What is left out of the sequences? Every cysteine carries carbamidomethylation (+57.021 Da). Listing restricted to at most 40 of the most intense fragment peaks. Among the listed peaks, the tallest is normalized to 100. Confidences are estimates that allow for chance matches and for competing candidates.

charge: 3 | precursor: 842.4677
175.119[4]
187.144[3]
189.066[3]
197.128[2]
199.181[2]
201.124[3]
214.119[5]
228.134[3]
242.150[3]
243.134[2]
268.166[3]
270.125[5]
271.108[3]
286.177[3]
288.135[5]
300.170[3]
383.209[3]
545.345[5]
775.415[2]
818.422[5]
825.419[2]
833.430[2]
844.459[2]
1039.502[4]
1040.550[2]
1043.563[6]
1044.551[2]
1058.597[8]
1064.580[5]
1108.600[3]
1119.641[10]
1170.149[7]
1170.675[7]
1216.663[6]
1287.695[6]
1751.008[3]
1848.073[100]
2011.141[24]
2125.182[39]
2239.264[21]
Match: WTINYPTLNLLRPVPSDVAISR (prob. 90%)
Chemical formula: C116H185N31O32
Intensity explained: 66%
Cleavages seen: 10 of 21
Protein's organism: Danio rerio
Precursor neutral mass: 2524.381 Da
Matched peaks: y1 +R = 175.119, y5 = 545.345, y8 +PSD = 844.459, y16 = 1751.008, y17 +P = 1848.073, y18 +Y = 2011.141, y19 +N = 2125.182, y20^2 +I = 1119.641, y21^2 +T = 1170.149, b2 +WT = 288.135, b18^2 = 1040.550, b2-H2O = 270.125, b3-H2O = 383.209, int PV = 197.128, int IS = 201.124, int IN = 228.134

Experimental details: Organism: Danio rerio. Sample conditions: material: regenerating mandible tissue. Digestion of the proteins employed trypsin. Recorded on Q Exactive HF. Fragment peaks have been charge-reduced to 1+ wherever their charge could be determined.